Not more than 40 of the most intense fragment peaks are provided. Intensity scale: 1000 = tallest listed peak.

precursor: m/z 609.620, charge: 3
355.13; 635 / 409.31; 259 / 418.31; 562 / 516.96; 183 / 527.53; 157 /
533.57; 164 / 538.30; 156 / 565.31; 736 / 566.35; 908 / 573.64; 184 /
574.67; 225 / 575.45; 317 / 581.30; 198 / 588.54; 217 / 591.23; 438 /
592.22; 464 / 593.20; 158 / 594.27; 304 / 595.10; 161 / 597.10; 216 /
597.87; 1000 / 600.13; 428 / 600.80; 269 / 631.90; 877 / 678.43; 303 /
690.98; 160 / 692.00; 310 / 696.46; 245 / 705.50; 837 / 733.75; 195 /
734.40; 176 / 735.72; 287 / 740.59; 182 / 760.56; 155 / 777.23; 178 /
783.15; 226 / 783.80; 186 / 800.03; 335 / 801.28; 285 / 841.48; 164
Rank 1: M(+15.99)TEMNYYTVLFGVSR [moderate, 70%]; else MTEM(+15.99)NYYTVLFGVSR [very low, 20%]
Measured neutral mass: 1825.838 Da
Ions assigned (first sequence):
m/z 418.31: y4+
m/z 516.96: b8-H2O++
m/z 565.31: y5+
m/z 566.35: b9-H2O++
m/z 575.45: b9++
m/z 631.90: b10++
m/z 678.43: y6+
m/z 696.46: b11-H2O++
m/z 705.50: b11++
m/z 733.75: b12++

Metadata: The sample under study is from Magallana gigas. Experimental condition: material: gill mitochondria; extract: phosphoprotein-enriched mitochondrial proteins. Enzyme used for proteolysis: trypsin. Low-resolution MS/MS; allow 0.5 m/z on fragment masses.